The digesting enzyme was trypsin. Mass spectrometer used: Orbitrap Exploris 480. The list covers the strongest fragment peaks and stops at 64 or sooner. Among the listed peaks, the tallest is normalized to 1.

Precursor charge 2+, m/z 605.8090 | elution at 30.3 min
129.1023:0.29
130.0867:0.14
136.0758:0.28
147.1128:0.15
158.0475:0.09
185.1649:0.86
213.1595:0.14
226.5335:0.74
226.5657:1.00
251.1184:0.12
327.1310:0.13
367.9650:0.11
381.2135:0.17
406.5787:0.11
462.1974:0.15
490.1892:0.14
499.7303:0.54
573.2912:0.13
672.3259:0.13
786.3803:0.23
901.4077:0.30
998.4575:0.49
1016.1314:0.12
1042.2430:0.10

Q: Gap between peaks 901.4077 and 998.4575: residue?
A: The observed gap, 97.0498, agrees with the residue mass of proline (P), 97.0528.

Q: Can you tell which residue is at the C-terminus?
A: K, lysine.

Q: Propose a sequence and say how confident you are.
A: IVPDNYQYAK, high

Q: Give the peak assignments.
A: 185.1649 a2, 499.7303 y8++, 998.4575 y8, 901.4077 y7, 129.1023 y1-H2O, 136.0758 imm. Y, 786.3803 y6, 381.2135 y3, 147.1128 y1, 130.0867 y1-NH3, 213.1595 b2, 327.1310 PDN internal

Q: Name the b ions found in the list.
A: b2.

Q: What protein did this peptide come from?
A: Nucleolar protein 56 (DAEQUDRAFT_676161, A0A165MLC4, Daedalea quercina), residues 204 to 213 (other genes whose proteins hold it: 1).

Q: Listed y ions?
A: y1, y3, y6, y7 and y8.